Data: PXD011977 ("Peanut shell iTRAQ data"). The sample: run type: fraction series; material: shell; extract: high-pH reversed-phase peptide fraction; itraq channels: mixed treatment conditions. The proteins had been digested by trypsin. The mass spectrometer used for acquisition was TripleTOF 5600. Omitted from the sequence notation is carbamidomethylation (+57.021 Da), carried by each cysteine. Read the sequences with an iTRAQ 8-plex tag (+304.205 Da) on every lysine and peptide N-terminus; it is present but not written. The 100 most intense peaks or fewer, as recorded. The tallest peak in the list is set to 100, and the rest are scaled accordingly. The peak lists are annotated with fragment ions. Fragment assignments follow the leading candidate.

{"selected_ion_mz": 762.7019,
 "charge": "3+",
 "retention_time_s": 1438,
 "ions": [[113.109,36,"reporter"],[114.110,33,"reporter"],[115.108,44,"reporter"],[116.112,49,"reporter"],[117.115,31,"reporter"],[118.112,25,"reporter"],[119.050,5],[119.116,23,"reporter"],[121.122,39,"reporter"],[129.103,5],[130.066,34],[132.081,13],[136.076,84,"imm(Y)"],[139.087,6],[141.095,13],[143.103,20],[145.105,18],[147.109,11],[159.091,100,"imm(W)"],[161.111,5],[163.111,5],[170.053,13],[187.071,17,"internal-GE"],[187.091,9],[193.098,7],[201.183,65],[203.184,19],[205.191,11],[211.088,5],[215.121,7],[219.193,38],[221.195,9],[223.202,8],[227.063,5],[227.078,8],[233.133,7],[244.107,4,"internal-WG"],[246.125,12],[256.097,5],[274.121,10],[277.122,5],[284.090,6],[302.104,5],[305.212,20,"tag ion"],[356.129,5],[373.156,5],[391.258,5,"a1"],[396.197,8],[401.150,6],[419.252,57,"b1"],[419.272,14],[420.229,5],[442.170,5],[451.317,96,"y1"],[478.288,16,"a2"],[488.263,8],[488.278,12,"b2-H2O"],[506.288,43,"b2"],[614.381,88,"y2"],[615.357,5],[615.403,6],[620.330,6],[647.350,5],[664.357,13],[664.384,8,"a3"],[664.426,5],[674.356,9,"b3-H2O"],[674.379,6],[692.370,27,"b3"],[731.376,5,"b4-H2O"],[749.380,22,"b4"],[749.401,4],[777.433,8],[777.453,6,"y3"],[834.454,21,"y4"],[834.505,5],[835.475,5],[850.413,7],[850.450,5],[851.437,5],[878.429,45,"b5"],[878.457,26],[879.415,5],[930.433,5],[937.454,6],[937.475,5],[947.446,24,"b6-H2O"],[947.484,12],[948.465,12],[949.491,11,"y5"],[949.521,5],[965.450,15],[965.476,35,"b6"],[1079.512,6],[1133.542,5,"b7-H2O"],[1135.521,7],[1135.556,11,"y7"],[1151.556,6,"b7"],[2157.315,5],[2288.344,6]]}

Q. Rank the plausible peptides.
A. {"NSWGESWGEDGYYK": "99%"}

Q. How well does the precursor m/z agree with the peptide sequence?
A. The deviation from the calculated m/z of 762.7023 is -0.5 ppm.

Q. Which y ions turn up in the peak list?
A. y1, y2, y3, y4, y5 and y7.